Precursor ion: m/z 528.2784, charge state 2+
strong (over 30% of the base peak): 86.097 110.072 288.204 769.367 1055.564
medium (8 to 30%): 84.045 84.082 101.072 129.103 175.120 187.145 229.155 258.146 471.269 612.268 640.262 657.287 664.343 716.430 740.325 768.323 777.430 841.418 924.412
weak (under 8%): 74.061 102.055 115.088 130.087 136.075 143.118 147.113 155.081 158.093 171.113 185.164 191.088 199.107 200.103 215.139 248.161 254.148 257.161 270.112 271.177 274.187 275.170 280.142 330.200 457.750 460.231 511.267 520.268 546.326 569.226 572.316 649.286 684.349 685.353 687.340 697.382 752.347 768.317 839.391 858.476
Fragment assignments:
* 175.12 = y1
* 471.27 = y5
* 572.32 = y6
* 687.34 = y7
* 841.42 = y9
* 215.14 = b2
* 158.09 = y1-NH3
* 254.15 = b3-H2O
* 74.06 = a1
* 187.15 = a2
* 200.10 = int AGA
* 86.10 = imm. L/I
ID: TLGPDTPAGAR 0.99
Formula: C44H74N14O16 | Theoretical neutral mass: 1054.5407 Da | Precursor mass error: +1.4 ppm | Organism: Streptomyces rimosus | Observed mass: 1054.542 Da

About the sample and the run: Material from Streptomyces rimosus subsp. rimosus was analysed. Conditions of this sample: material: cells. The proteins had been digested by trypsin. Instrument = Q Exactive HF. Fragment peaks have been charge-reduced to 1+ wherever their charge could be determined.